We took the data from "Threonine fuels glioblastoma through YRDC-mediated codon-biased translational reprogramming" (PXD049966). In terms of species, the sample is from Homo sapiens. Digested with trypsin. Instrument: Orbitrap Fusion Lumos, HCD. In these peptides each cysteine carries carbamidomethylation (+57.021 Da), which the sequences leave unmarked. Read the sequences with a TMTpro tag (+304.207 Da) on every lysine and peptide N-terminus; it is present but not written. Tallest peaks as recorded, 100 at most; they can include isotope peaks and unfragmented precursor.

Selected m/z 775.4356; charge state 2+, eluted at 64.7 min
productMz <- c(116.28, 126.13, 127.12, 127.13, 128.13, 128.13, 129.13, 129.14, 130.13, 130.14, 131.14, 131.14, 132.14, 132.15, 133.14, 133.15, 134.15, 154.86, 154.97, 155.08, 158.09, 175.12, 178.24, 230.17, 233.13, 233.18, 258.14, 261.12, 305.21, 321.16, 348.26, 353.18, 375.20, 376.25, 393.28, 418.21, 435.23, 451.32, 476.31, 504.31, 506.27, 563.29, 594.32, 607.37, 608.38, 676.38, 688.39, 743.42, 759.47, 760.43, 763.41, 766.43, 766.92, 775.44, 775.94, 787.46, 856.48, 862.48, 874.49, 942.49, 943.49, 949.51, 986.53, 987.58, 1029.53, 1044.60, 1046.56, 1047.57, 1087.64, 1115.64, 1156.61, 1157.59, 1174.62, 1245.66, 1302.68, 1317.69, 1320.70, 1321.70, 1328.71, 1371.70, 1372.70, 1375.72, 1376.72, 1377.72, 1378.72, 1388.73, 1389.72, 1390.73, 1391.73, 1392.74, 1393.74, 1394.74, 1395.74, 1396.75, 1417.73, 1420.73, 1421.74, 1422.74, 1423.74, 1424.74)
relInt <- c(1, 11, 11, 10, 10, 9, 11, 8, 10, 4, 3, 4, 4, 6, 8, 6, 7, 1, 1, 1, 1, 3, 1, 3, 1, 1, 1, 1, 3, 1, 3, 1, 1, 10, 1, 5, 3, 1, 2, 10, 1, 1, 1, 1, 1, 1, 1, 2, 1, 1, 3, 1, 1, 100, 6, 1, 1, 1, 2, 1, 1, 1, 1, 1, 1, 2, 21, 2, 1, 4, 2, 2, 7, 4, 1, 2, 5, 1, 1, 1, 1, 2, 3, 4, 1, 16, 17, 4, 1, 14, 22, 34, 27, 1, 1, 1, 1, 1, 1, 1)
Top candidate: AQPSVSLGAPYR (very high, 99%)
Modifications: only the fixed ones
Precursor mass error: -1.2 ppm
Share of listed intensity explained: 64%
Cleavages seen: 10 of 11
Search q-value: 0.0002
Protein match: RNA-binding protein 14 (RBM14, Q96PK6)
Residues: 275-286
What each peak is: reporter (126.13), reporter (127.12), reporter (127.13), reporter (128.13), reporter (128.13), reporter (129.13), reporter (129.14), reporter (130.13), reporter (130.14), reporter (131.14), reporter (131.14), reporter (132.14), reporter (132.15), reporter (133.14), reporter (133.15), reporter (134.15), y1-NH3 (158.09), y1 (175.12), internal SLG (258.14), cleaved tag (305.21), y2-NH3 (321.16), a1 (348.26), b1 (376.25), y3-NH3 (418.21), y3 (435.23), a2 (476.31), b2 (504.31), y4 (506.27), y5 (563.29), y6 (676.38), b4 (688.39), a5 (759.47), y7 (763.41), precursor-H2O 2+ (766.43), precursor-NH3 2+ (766.92), precursor 2+ (775.44), precursor 2+ M+1 (775.94), b5 (787.46), b6-H2O (856.48), y8 (862.48), b6 (874.49), y9 (949.51), b7 (987.58), y10-NH3 (1029.53), b8 (1044.60), y10 (1046.56), y10 M+1 (1047.57), a9 (1087.64), b9 (1115.64), y11-H2O (1156.61), y11-NH3 (1157.59), y11 (1174.62)